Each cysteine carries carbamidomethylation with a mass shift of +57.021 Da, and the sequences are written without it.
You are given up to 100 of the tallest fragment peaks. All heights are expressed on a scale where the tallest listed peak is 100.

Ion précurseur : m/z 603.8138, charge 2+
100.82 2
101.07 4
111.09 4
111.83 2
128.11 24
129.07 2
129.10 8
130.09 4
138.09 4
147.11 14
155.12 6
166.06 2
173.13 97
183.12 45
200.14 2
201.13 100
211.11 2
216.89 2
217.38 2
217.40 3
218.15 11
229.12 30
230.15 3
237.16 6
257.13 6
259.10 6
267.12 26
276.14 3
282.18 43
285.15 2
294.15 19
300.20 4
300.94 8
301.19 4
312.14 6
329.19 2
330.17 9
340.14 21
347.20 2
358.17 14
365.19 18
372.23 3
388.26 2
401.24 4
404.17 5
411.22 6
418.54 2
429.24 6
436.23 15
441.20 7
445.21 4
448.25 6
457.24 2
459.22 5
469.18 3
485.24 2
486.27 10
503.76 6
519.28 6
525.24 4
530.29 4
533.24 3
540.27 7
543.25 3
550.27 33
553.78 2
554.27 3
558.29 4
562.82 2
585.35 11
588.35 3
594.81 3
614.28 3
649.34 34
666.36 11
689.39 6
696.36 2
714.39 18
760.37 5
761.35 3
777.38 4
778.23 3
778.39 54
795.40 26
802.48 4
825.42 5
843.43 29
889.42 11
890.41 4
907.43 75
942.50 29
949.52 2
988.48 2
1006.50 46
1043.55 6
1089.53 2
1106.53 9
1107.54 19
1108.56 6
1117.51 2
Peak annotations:
147.11 → y1 +K
294.15 → y2 +M[+15.9949]
365.19 → y3 +A
436.23 → y4 +A
550.27 → y5 +N
649.34 → y6 +V
778.39 → y7 +E
907.43 → y8 +E
1006.50 → y9 +V
503.76 → y9++
1107.54 → y10 +T
554.27 → y10++
201.13 → b2 +VT
300.20 → b3 +V
429.24 → b4 +E
558.29 → b5 +E
129.10 → y1-H2O
130.09 → y1-NH3
230.15 → y2-CH4SO
276.14 → y2-H2O
301.19 → y3-CH4SO
372.23 → y4-CH4SO
486.27 → y5-CH4SO
533.24 → y5-NH3
714.39 → y7-CH4SO
760.37 → y7-H2O
843.43 → y8-CH4SO
889.42 → y8-H2O
445.21 → y8-H2O++
942.50 → y9-CH4SO
988.48 → y9-H2O
1043.55 → y10-CH4SO
1089.53 → y10-H2O
183.12 → b2-H2O
282.18 → b3-H2O
825.42 → b8-NH3
173.13 → a2
401.24 → a4
530.29 → a5
594.81 → parent-H2O++
211.11 → internal VE-H2O
229.12 → internal VE
259.10 → internal EE
330.17 → internal TVE
358.17 → internal VEE
459.22 → internal TVEE
First choice: VTVEEVNAAM[+15.9949]K, probability 0.99
PTMs: oxidation on M10
Intensity explained: 74%
Observed mass: 1205.613 Da
Residues whose order the peaks leave open: none
Probable co-eluting peptide: AGQM[+15.9949]ITAEAVAK [z=2] - b2 129.07, y2 218.15, b3 257.13, y4 388.26, b4 404.17, y6 588.35, y7 689.39, y8 802.48, y9 949.52

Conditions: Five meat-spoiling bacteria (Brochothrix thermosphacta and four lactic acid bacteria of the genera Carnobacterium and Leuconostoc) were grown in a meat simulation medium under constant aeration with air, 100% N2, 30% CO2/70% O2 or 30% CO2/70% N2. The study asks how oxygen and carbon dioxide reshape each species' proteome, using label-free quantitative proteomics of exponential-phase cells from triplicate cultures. Recorded for this sample: material: bacterial cells; medium: meat simulation medium; time: exponential growth phase. Enzymatic digestion was performed using trypsin. For these measurements the instrument was Q Exactive HF-X and fragmentation was done by HCD.